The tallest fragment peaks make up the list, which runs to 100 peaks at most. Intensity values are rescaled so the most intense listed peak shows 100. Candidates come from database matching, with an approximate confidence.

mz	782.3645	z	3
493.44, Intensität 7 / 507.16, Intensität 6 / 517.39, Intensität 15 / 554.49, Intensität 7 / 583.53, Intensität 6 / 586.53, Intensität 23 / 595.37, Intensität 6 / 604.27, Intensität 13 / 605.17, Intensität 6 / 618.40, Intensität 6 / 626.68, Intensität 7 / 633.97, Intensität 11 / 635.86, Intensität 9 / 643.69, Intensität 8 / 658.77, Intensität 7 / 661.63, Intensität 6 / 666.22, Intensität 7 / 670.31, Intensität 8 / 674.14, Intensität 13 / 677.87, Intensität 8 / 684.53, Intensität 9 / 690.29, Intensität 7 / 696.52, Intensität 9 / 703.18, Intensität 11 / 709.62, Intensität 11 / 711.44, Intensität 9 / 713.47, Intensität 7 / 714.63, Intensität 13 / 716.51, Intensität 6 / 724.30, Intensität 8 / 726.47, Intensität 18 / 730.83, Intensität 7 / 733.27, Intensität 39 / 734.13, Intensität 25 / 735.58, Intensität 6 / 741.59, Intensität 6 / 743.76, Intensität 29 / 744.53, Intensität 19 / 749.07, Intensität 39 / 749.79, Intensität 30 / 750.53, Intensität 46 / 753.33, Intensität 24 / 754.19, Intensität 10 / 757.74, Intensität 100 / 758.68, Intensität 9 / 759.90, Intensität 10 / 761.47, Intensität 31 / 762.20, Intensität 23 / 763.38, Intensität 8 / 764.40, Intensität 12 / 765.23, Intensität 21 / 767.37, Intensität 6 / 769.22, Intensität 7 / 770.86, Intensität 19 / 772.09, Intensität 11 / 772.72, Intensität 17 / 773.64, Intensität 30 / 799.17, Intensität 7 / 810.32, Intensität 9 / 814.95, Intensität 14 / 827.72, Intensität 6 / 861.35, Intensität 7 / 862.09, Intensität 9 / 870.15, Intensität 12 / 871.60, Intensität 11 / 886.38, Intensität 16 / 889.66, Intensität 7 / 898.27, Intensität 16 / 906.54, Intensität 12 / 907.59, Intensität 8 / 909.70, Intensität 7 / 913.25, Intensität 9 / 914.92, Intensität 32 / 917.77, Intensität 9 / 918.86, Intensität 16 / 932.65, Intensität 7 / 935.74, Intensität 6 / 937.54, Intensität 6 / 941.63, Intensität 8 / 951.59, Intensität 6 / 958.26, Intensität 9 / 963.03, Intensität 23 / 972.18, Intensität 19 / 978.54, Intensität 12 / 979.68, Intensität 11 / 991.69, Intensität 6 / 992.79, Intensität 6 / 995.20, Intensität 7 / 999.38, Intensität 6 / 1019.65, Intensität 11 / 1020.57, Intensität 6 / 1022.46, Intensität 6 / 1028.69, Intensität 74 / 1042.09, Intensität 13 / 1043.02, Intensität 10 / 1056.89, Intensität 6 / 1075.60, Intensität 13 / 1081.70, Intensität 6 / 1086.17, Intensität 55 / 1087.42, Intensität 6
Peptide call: RGTGGVDTAAVADVY[+79.9663]DISNIDR
Match confidence: probable
Next best: RGTGGVDTAAVADVYDIS[+79.9663]NIDR - outside chance
Same sequence; the site is what is uncertain.
Molecular formula: C94H154N29O39P
Calculated monoisotopic mass: 2344.0696 Da
Explained intensity: 28%
Backbone bonds with an ion: 10 of 21
Neutral mass: 2344.072 Da
Order taken from the database: R1-A10, V11-D13
Matched peaks (first sequence): {"517.39": "y4", "604.27": "y5", "1075.60": "y8", "886.38": "b10", "586.53": "b13^2", "635.86": "b14^2", "757.74": "b15^2", "814.95": "b16^2", "871.60": "b17^2", "914.92": "b18^2", "972.18": "b19^2", "1028.69": "b20^2", "1086.17": "b21^2", "605.17": "y5 iso1"}

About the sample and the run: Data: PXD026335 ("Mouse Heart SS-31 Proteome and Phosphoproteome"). The sample was taken from Mus musculus. Digestion of the proteins employed trypsin. Precursors were fragmented using CID. The fragment scans are low resolution (about ±0.5 m/z).